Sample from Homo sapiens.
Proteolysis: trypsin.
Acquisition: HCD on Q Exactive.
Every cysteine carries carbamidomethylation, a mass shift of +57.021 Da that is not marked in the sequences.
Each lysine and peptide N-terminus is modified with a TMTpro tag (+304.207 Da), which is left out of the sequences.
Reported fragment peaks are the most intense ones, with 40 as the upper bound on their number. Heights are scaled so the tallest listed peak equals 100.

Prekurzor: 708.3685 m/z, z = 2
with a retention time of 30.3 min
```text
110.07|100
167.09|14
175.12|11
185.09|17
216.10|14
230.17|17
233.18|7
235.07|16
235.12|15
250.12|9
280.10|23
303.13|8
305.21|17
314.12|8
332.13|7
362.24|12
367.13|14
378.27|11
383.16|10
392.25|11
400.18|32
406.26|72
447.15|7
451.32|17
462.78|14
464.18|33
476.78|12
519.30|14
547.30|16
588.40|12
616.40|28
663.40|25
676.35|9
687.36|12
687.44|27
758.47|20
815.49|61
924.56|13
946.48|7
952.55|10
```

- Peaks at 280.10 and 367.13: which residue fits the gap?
  Gap 87.03: serine (S), residue mass 87.03.

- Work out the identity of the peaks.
  y2+ (280.10); y3+ (367.13); y4+ (464.18); b1+ (406.26); b3+ (616.40); b4+ (687.44); b5+ (758.47); b6+ (815.49); b7+ (952.55); b7++ (476.78); y2-CH4SO+ (216.10); y3-CH4SO+ (303.13); y4-CH4SO+ (400.18); y4-NH3+ (447.15); y10-CH4SO+ (946.48); a1+ (378.27); a3+ (588.40); a7+ (924.56); internal PS (185.09); internal SM(ox) (235.07); internal HP (235.12); internal PSM(ox)-H2O (314.12); internal PSM(ox) (332.13); internal PIAAGH (547.30); imm H (110.07); cleaved tag (305.21)

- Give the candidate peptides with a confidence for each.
  TPIAAGHPSM(ox)N
How sure: near certain, 99%